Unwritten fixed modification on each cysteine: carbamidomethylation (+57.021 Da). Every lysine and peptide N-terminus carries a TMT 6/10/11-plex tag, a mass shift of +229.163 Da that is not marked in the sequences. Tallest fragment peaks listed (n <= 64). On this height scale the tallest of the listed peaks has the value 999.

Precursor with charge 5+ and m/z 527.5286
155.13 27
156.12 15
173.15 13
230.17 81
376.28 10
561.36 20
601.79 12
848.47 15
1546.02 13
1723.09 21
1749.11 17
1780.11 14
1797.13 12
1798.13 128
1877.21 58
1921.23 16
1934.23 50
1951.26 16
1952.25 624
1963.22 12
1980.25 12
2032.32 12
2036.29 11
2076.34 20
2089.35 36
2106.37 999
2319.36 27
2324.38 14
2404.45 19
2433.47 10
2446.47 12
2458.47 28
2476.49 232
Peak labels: 376.28 -> y1 +K; 848.47 -> y7; 1963.22 -> y13; 1952.25 -> b12-H2O; 230.17 -> cleaved tag
Peptide: TRPSSTVIKKPSGGSSK (low, 60%)

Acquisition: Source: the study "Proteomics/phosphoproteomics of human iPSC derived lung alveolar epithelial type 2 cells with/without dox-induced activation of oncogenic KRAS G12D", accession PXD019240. This one is from Homo sapiens. Conditions of this sample: strain: iPSC line with NKX2-1 GFP and SFTPC tdTomato reporters; material: iPSC-derived alveolar epithelial type 2 cells; genotype: doxycycline-inducible KRAS G12D in AAVS1; extract: phosphopeptide enrichment; tmt mix: doxycycline vs vehicle. Protease used: trypsin. Source instrument: Q Exactive HF-X. Fragment peaks have been charge-reduced to 1+ wherever their charge could be determined.